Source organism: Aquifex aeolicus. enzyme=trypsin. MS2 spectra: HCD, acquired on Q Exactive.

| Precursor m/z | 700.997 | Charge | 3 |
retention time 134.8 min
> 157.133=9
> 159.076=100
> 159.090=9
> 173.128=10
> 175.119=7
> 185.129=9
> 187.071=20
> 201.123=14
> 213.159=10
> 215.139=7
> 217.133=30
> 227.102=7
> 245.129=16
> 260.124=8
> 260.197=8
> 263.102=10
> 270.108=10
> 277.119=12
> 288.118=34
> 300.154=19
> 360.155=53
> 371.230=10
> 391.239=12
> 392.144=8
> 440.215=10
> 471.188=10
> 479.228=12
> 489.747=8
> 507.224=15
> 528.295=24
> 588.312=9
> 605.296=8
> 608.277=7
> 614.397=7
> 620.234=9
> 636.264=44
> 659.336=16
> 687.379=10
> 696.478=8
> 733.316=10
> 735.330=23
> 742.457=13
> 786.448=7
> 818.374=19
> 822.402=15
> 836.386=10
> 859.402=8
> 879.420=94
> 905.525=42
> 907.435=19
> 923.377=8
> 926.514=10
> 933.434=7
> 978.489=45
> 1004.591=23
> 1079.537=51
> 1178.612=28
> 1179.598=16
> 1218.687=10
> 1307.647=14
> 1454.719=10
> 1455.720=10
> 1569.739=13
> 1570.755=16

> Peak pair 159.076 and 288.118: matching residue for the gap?
They sit 129.042 apart, and that matches glutamate (E) (residue mass 129.043).

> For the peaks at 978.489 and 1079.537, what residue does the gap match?
The gap comes to 101.048. The residue that fits is threonine (T), residue mass 101.048.

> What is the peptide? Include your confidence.
TGEPFDFEVTVGYMHMLK
P(correct): 99%

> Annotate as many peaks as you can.
159.076: b2, 173.128: internal-VT-CO, 187.071: internal-GE, 201.123: internal-VT, 217.133: internal-PF-CO, 227.102: internal-EP, 245.129: internal-PF, 260.124: a3, 260.197: y2, 263.102: internal-FD, 270.108: b3-H2O, 277.119: internal-FE, 288.118: b3, 360.155: internal-PFD, 391.239: y3, 392.144: internal-DFE, 440.215: y7^2, 489.747: y8^2, 507.224: internal-PFDF, 528.295: y4, 605.296: y15^3, 636.264: internal-PFDFE, 659.336: y5, 735.330: internal-PFDFEV, 822.402: y6, 879.420: y7, 907.435: y15^2, 923.377: b8, 978.489: y8, 1079.537: y9, 1178.612: y10, 1307.647: y11, 1454.719: y12, 1455.720: y12 isotope, 1569.739: y13, 1570.755: y13 isotope
Likely also present: LADVVYQLVGGLR [z=2] - 175.119: y1, 185.129: b2, 300.154: b3, 614.397: y6, 742.457: y7, 905.525: y8, 1004.591: y9, 1218.687: y11